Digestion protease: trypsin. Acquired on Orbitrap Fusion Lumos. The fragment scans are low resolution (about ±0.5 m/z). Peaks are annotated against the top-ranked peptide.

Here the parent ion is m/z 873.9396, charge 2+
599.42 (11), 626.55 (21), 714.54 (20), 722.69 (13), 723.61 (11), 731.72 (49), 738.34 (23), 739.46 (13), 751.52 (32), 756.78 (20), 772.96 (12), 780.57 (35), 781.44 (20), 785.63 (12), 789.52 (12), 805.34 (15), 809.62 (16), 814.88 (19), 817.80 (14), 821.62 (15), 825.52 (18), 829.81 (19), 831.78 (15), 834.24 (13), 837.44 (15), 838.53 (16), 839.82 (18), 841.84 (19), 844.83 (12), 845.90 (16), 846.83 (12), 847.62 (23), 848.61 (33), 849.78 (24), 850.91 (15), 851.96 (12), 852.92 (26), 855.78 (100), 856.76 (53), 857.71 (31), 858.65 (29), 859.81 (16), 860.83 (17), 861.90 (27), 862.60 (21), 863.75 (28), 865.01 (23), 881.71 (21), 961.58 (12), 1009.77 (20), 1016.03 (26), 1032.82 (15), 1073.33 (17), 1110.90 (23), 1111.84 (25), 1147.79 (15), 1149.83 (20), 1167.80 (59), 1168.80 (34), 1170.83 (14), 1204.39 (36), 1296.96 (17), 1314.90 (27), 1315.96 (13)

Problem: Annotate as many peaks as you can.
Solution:
731.72  y14 2+
780.57  y8
781.44  y8 13C
848.61  b8-H2O
865.01  prec-H2O 2+
881.71  y9
1009.77  y10
1110.90  y11
1167.80  y12
1168.80  y12 13C
1314.90  y13
1315.96  y13 13C

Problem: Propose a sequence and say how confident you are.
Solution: VSVFFGTQTGTAEGFAK (confident)